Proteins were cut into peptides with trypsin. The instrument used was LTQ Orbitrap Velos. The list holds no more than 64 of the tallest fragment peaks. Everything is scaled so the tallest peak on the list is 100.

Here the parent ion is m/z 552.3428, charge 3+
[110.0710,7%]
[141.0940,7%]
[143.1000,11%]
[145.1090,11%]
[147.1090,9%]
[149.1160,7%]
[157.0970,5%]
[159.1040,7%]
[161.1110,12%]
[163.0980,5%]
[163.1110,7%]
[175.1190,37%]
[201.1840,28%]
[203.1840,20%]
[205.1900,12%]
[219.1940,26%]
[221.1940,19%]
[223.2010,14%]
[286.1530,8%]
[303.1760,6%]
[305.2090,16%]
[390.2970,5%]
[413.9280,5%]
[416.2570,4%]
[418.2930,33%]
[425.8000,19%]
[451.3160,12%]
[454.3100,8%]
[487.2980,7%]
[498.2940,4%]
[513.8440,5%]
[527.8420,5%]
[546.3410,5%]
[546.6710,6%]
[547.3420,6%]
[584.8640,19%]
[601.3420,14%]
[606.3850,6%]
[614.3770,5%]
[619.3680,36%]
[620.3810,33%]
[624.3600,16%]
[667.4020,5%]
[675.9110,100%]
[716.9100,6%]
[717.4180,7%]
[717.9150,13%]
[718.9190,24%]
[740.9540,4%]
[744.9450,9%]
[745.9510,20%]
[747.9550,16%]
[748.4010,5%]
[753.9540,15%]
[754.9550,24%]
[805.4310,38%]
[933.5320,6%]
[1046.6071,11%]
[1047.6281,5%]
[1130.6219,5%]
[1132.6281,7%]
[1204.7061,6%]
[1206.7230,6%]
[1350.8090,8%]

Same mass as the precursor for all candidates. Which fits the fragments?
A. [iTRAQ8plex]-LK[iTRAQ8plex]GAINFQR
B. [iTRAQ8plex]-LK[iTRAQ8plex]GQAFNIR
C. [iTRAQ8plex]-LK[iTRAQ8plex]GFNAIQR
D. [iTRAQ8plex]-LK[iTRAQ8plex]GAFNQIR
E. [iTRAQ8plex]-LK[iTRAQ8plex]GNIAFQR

Candidate C: [iTRAQ8plex]-LK[iTRAQ8plex]GFNAIQR. Totals of matched b and y ions: 9 for A, 8 for B, 15 for C, 10 for D and 9 for E.

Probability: 99%
Explained peaks:
* 175.12 = y1
* 286.15 = y2-NH3
* 303.18 = y2
* 305.21 = cleaved tag
* 390.30 = a1
* 416.26 = y3
* 418.29 = b1
* 425.80 = b2²⁺
* 454.31 = b3²⁺
* 487.30 = y4
* 527.84 = b4²⁺
* 546.34 = parent-H2O³⁺
* 546.67 = parent-NH3³⁺
* 584.86 = b5²⁺
* 601.34 = y5
* 619.37 = y8²⁺
* 620.38 = b6²⁺
* 740.95 = b8²⁺
* 748.40 = y6
* 805.43 = y7